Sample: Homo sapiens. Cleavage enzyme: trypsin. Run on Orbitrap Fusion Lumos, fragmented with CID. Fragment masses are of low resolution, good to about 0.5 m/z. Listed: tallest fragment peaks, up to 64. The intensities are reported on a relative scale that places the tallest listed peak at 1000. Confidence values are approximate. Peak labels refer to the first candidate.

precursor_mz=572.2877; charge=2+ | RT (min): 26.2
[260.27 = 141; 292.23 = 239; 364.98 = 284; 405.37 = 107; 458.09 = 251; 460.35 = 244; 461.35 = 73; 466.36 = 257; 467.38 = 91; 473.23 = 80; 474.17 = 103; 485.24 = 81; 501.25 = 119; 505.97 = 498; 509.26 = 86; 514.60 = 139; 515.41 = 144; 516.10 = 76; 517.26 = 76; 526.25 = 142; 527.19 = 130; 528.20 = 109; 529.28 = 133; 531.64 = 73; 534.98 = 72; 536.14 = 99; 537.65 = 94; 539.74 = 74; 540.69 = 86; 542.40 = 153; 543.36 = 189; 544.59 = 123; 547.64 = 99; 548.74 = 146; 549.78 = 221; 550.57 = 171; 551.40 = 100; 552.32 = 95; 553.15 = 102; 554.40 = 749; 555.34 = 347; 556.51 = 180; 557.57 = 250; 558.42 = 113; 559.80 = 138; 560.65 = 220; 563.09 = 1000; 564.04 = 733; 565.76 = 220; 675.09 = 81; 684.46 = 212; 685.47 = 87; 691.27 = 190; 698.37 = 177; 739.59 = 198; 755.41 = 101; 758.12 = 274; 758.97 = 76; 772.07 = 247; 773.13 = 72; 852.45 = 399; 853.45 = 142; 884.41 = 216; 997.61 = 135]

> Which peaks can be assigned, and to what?
260.27 y2; 460.35 y4; 852.45 y7; 292.23 b2; 405.37 b3; 684.46 b5; 755.41 b6; 884.41 b7; 997.61 b8; 563.09 precursor-H2O(2+); 461.35 y4 isotope; 685.47 b5 isotope; 853.45 y7 isotope

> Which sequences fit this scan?
YKLC[Trioxidation]QAELK
Assignment confidence: 0.90
Could also be: -

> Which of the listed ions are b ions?
b2, b3, b5, b6, b7 and b8.

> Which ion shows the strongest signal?
Identity of m/z 563.09: precursor-H2O(2+) - the whole peptide after loss of water.